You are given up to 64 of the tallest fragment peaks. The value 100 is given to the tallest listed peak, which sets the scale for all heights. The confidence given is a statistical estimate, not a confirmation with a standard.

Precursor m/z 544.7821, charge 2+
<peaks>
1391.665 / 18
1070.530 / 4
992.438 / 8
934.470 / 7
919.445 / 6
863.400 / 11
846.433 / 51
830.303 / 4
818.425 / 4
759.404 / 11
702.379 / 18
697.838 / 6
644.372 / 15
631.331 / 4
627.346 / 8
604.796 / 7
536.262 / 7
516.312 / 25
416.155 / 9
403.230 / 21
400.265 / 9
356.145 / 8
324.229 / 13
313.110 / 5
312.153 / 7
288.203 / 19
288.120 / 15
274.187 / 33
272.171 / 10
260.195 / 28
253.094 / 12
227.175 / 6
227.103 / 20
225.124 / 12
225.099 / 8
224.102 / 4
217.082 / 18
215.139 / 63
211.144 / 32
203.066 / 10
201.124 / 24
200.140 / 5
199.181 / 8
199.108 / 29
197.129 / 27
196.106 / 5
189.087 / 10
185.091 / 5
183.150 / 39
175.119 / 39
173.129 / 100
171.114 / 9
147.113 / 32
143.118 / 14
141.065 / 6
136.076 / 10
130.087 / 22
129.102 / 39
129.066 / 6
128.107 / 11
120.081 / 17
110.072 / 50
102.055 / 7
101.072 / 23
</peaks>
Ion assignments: 175.119 = y1 +R | 274.187 = y2 +V | 403.230 = y3 +E | 516.312 = y4 +L | 644.372 = y5 +Q | 759.404 = y6 +D | 846.433 = y7 +S | 627.346 = y5-NH3 | 225.124 = b2-H2O | 312.153 = b3-H2O | 102.055 = a1 | 215.139 = a2 | 536.262 = prec-NH3++ | 101.072 = immonium Q
Peptide call: ELSDQLEVR
Assignment confidence: 0.99
Modified residues: none; Chemical formula: C45H77N13O18; Mass error: -1.2 ppm; Matched intensity: 29%; Cleavages seen: 7 of 8; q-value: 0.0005; Source protein: Uncharacterized protein YqxK (yqxK, P38423); Species: Bacillus subtilis; Neutral mass: 1087.550 Da

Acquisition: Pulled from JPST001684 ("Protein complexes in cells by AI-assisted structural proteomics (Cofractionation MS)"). organism=Bacillus subtilis subsp. subtilis str. 168. Recorded for this sample: strain: 168. Peptides were generated by digestion with trypsin. Acquisition instrument: Q Exactive.